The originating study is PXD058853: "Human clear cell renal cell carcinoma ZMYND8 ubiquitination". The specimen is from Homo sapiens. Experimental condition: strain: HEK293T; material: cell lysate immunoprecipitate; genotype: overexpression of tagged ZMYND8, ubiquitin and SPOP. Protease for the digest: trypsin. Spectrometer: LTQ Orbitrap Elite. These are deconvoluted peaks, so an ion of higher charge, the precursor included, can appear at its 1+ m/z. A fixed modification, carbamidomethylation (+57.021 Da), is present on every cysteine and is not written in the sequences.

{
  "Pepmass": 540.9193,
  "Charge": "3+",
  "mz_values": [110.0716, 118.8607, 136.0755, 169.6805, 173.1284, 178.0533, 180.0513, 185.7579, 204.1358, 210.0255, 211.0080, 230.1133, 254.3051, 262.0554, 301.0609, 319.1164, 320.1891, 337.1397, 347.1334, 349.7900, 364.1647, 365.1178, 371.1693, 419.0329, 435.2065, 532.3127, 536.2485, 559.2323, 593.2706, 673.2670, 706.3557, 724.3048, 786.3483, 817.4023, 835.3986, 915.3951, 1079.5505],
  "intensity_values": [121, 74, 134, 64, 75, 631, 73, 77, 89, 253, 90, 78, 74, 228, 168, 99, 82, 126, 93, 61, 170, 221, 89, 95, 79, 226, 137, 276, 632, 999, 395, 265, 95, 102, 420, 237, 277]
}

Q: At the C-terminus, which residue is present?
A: Lysine [K].

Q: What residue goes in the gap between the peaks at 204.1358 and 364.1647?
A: Gap 160.0289: cysteine (C) with carbamidomethylation, residue mass 160.0306.

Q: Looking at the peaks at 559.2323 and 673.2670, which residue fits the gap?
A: Observed 114.0347, residue mass 114.0429, matched to asparagine (N).

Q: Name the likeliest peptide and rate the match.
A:
1. HYSGNNIELGTACGK | 99%

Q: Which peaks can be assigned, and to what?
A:
* 204.1358 = y2+
* 364.1647 = y3+
* 435.2065 = y4+
* 536.2485 = y5+
* 593.2706 = y6+
* 706.3557 = y7+
* 835.3986 = y8+
* 559.2323 = b5+
* 673.2670 = b6+
* 337.1397 = b6++
* 786.3483 = b7+
* 915.3951 = b8+
* 347.1334 = y3-NH3+
* 230.1133 = internal-GTA
* 110.0716 = immonium H
* 136.0755 = immonium Y

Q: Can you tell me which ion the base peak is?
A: m/z 673.2670 is assigned as b6+, that is, the first 6 residues (HYSGNN), charge 1+.

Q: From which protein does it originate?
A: Large ribosomal subunit protein eL30 (RPL30, P62888), residues 73 to 87.

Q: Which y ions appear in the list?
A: y2, y3, y4, y5, y6, y7 and y8.